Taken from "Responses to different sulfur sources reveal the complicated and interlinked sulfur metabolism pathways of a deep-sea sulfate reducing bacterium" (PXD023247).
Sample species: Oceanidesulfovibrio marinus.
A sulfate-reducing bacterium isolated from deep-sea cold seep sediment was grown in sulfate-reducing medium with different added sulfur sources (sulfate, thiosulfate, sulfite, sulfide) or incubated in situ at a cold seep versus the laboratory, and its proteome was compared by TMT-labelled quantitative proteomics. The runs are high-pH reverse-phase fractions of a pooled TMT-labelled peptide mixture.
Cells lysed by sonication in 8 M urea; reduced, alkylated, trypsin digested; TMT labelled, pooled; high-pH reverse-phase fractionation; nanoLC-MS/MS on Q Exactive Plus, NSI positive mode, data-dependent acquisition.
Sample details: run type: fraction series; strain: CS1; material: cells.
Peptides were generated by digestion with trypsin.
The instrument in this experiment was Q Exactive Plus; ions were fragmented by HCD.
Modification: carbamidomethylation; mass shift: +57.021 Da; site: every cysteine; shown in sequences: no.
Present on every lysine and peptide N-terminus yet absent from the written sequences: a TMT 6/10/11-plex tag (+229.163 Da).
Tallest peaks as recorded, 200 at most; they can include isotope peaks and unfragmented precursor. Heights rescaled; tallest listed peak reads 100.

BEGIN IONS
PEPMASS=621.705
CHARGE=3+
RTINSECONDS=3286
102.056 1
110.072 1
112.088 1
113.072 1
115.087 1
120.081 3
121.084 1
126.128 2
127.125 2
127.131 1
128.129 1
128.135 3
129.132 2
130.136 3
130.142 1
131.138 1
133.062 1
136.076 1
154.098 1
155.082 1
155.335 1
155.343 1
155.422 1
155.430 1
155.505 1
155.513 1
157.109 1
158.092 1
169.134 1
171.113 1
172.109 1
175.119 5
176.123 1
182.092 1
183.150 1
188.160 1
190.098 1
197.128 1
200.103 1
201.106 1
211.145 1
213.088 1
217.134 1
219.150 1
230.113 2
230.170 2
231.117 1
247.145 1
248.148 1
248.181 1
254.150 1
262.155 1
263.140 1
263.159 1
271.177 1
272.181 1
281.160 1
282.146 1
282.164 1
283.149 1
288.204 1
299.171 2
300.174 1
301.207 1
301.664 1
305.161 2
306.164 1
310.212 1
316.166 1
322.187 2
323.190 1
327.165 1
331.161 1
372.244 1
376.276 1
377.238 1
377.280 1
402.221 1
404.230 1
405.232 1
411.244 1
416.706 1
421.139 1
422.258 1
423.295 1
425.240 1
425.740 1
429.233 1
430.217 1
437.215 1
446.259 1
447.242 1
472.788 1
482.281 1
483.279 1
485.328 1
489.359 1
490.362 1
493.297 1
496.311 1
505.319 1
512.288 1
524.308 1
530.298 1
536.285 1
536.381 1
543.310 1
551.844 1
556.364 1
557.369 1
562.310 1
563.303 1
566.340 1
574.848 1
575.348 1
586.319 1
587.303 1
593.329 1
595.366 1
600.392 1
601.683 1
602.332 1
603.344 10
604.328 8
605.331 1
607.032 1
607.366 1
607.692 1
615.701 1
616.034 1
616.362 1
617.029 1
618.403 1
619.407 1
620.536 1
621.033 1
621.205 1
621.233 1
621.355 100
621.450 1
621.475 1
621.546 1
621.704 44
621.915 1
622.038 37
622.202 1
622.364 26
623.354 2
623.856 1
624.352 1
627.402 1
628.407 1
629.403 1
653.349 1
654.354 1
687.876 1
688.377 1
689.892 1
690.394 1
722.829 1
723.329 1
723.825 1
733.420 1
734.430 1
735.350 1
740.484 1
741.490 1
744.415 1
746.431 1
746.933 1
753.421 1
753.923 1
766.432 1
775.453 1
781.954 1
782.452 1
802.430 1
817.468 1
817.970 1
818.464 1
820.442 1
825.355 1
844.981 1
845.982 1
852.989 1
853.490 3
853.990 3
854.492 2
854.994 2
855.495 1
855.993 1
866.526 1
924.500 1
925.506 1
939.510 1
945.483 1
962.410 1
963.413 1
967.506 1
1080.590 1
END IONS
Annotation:
y1+ +K 376.276
y2+ +L 489.359
y3+ +E 618.403
y6++ +PLD(+21.98) 483.279
y8++ +TG 562.310
y11++ +AAL 689.892
y12++ +I 746.431
y13++ +A 781.954
b1+ +A 301.207
b2+ +A 372.244
b3+ +I 485.328
b4+ +A 556.364
b5+ +A 627.402
b6+ +L 740.484
y3-H2O+ 600.392
precursor-H2O+++ 615.701
precursor+++ 621.704
immonium E 102.056
cleaved tag 230.170
reporter 126.128
reporter 127.125
reporter 127.131
reporter 128.129
reporter 128.135
reporter 129.132
reporter 130.136
reporter 130.142
reporter 131.138
y1+ isotope 377.280
y2+ isotope 490.362
b4+ isotope 557.369
precursor-H2O+++ isotope 616.034
y3+ isotope 619.407
precursor+++ isotope 622.038
b5+ isotope 628.407
y11++ isotope 690.394
b6+ isotope 741.490
y12++ isotope 746.933
y13++ isotope 782.452
First choice: AAIAALTGPLDELK, carrying a sodium ion in place of a proton (+21.982 Da) at an undetermined site [0.40]
Neutral mass: 1862.093 Da